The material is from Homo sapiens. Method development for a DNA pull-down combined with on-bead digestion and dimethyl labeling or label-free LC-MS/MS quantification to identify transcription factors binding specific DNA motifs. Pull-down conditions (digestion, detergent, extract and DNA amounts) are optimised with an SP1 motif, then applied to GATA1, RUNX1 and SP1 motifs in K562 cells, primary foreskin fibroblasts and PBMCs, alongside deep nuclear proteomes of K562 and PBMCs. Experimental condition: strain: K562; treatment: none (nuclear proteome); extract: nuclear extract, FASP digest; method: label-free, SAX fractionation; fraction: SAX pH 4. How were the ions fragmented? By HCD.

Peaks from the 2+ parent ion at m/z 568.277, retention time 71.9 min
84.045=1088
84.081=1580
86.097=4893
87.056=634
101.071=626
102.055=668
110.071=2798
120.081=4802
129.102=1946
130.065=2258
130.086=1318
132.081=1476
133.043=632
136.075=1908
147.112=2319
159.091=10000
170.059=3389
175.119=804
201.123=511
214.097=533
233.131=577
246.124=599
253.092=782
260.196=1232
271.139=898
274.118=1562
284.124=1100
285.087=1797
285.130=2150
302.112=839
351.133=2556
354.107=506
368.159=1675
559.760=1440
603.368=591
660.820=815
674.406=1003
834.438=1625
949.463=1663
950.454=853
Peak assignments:
147.112 → y1
260.196 → y2
603.368 → y5
674.406 → y6
834.438 → y7
949.463 → y8
302.112 → b2
129.102 → y1-H2O
130.086 → y1-NH3
274.118 → a2
559.760 → parent-NH3²⁺
84.045 → immonium E-H2O
84.081 → immonium K-NH3
86.097 → immonium L/I
102.055 → immonium E
133.043 → immonium C(cam)
159.091 → immonium W
Hits:
#1 WDC(+57.02)ATELLK [0.99]
Modified residues: carbamidomethylation on C3
Explained intensity: 50%
Cleavages seen: 6 of 8
Protein: Cohesin subunit SA-2 (STAG2, Q8N3U4)
Taxon: Homo sapiens
Observed mass: 1134.539 Da